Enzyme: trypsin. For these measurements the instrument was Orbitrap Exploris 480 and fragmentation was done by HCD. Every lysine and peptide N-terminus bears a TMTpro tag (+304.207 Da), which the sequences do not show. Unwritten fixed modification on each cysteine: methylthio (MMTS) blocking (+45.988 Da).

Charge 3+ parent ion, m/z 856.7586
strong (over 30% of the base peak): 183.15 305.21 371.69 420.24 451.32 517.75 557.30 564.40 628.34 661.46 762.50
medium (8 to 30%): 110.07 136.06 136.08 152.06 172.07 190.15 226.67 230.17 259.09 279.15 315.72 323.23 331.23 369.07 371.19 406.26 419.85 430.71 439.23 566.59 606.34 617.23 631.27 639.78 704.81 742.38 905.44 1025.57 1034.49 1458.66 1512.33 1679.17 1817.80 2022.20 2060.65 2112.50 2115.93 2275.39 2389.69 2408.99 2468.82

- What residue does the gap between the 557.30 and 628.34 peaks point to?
  Between the peaks lies a gap of 71.04, matching alanine (A), for which the residue mass is 71.04.

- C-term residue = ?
  K, that is, lysine.

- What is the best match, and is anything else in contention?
  1. DHANYEEDENGDITPIK, very high, 99%

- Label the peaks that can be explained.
  451.32 (y1), 661.46 (y3), 371.69 (b4++), 420.24 (b1), 557.30 (b2), 517.75 (b6++), 305.21 (cleaved tag), 564.40 (y2), 628.34 (b3), 762.50 (y4), 742.38 (b4), 331.23 (y3++), 1034.49 (b6), 110.07 (imm. H), 631.27 (b8-NH3++), 639.78 (b8++), 259.09 (EE internal), 172.07 (NG internal), 905.44 (b5), 136.08 (imm. Y), 279.15 (b2++)